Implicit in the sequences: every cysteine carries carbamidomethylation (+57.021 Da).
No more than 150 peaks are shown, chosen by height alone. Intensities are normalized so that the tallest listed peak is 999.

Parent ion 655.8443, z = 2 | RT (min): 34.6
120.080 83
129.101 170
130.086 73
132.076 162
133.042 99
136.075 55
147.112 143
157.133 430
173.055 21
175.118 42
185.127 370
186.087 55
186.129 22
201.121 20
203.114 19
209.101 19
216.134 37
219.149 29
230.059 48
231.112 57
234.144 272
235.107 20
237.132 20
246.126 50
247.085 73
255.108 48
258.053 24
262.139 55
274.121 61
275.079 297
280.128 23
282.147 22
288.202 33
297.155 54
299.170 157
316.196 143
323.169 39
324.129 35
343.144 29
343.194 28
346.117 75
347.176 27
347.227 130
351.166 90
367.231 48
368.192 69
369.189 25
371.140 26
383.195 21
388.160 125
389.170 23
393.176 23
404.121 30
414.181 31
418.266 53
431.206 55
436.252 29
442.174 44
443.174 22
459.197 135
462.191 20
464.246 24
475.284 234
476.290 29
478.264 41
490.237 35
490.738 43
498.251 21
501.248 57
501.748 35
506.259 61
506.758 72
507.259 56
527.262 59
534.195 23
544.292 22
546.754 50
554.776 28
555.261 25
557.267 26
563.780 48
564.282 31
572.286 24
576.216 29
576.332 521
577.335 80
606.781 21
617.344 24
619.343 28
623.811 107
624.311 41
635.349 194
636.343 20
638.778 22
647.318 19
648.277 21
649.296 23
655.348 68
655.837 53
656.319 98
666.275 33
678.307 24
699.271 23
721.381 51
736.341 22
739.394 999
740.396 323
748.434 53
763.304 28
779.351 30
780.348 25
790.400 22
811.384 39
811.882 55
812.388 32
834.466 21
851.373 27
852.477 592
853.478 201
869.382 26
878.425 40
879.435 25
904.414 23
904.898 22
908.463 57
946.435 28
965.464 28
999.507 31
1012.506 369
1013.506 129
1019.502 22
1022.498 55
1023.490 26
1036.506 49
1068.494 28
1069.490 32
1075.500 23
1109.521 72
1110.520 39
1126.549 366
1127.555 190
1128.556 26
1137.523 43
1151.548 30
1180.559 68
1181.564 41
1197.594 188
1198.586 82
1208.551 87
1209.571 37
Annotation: 129.101 -> y_1-H2O, 130.086 -> y_1-NH3, 133.042 -> C(cam) immonium, 136.075 -> Y immonium, 147.112 -> y_1, 157.133 -> a_2, 185.127 -> b_2, 186.087 -> internal AN, 186.129 -> b_2 13C, 201.121 -> internal LS, 216.134 -> y_2-H2O, 234.144 -> y_2, 246.126 -> internal CL-CO, 247.085 -> internal NC-CO, 274.121 -> internal CL, 275.079 -> internal NC, 282.147 -> b_3-NH3, 299.170 -> b_3, 343.194 -> internal TGAL, 346.117 -> internal ANC, 347.227 -> y_3, 388.160 -> internal NCL, 393.176 -> internal YTGA, 418.266 -> y_4, 431.206 -> a_4, 442.174 -> b_4-NH3, 443.174 -> b_4-NH3 13C, 459.197 -> b_4, 475.284 -> y_5, 476.290 -> y_5 13C, 506.758 -> y_9++, 507.259 -> y_9++ 13C, 544.292 -> a_5, 554.776 -> y_10-H2O++, 555.261 -> b_5-NH3, 563.780 -> y_10++, 564.282 -> y_10++ 13C, 572.286 -> b_5, 576.332 -> y_6, 577.335 -> y_6 13C, 647.318 -> precursor-NH3++, 655.837 -> precursor++, 721.381 -> y_7-H2O, 739.394 -> y_7, 740.396 -> y_7 13C, 834.466 -> y_8-H2O, 852.477 -> y_8, 853.478 -> y_8 13C, 946.435 -> b_9-H2O, 1012.506 -> y_9, 1013.506 -> y_9 13C, 1109.521 -> y_10-NH3, 1110.520 -> y_10-NH3 13C, 1126.549 -> y_10, 1127.555 -> y_10 13C, 1128.556 -> y_10 13C2, 1180.559 -> y_11-NH3, 1181.564 -> y_11-NH3 13C, 1197.594 -> y_11
Best hit: LANCLYTGALSK (near certain)
Calculated monoisotopic mass: 1309.6700 Da
Share of listed intensity explained: 68%
Source protein: Retinol dehydrogenase 12-like (dhs-1, P91013)
Taxon: Caenorhabditis elegans

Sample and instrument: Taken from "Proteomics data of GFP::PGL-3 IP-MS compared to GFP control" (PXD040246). Organism: Caenorhabditis elegans. Experimental condition: material: embryos; treatment: heat stress (26 °C); extract: GFP-Trap immunoprecipitation. Enzyme: trypsin. Fragmentation by HCD; spectra measured on Orbitrap Exploris 480.